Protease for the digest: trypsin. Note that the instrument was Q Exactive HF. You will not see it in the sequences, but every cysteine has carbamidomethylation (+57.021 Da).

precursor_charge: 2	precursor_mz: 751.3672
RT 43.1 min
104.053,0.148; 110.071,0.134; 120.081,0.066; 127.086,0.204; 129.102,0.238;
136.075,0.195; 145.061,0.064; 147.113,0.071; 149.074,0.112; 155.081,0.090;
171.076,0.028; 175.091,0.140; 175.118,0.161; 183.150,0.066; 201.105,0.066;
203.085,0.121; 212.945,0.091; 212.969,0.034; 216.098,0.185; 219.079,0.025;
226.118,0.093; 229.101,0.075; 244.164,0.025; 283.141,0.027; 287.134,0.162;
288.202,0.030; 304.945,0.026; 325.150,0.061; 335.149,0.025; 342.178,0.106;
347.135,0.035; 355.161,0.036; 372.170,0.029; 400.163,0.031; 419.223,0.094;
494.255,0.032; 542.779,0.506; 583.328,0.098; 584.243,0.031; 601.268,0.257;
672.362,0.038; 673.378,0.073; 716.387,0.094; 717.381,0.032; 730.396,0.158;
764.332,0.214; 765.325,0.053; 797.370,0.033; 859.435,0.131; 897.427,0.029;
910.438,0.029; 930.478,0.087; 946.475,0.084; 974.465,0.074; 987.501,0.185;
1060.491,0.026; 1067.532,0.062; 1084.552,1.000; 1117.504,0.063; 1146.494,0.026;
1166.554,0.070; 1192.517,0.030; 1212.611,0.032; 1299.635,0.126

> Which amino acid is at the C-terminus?
Arginine, symbol R.

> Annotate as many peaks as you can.
175.118 y1, 288.202 y2, 583.328 y5, 730.396 y6, 859.435 y7, 930.478 y8, 987.501 y9, 494.255 y9^2+, 1084.552 y10, 542.779 y10^2+, 1212.611 y12, 1299.635 y13, 203.085 b2, 347.135 b4, 1067.532 y10-NH3, 400.163 b5-H2O, 175.091 a2, 127.086 int. PG-CO, 145.061 int. SG, 155.081 int. PG, 216.098 int. SGA, 219.079 int. MS, 226.118 int. GAP, 283.141 int. GAPG, 355.161 int. PGAE, 104.053 Imm-M, 110.071 Imm-H, 120.081 Imm-F

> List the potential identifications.
#1 AMSGAPGAEFSHALR 99%

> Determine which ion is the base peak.
For m/z 1084.552, the assignment is y10: the last 10 residues (PGAEFSHALR), charge 1+.